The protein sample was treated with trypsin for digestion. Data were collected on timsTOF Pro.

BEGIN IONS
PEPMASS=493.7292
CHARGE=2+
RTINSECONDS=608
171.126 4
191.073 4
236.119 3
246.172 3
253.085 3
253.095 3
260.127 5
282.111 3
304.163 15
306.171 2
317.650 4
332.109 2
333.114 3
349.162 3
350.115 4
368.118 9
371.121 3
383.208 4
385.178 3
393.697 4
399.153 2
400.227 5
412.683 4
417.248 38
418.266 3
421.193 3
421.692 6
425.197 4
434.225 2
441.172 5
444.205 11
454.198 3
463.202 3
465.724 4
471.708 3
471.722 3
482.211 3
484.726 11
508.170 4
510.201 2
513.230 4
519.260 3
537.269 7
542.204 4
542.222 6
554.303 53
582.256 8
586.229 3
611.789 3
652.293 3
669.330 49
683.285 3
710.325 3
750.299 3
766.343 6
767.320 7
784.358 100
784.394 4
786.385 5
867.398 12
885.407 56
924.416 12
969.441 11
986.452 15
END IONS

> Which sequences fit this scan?
1. TTDDHIER | almost certain, 99%

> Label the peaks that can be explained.
304.163 = y2, 417.248 = y3, 554.303 = y4, 669.330 = y5, 784.358 = y6, 885.407 = y7, 537.269 = y4-NH3, 766.343 = y6-H2O, 867.398 = y7-H2O, 484.726 = parent-H2O^2, 986.452 = parent, 253.095 = DH internal, 332.109 = TDD internal, 368.118 = DDH internal

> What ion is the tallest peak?
The ion at m/z 784.358 is y6, corresponding to the last 6 residues (DDHIER), charge 1+.

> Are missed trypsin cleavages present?
There are none.

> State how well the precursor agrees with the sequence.
Taking 493.7305 as the calculated m/z, the error equals -2.7 ppm.

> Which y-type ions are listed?
y2, y3, y4, y5, y6 and y7.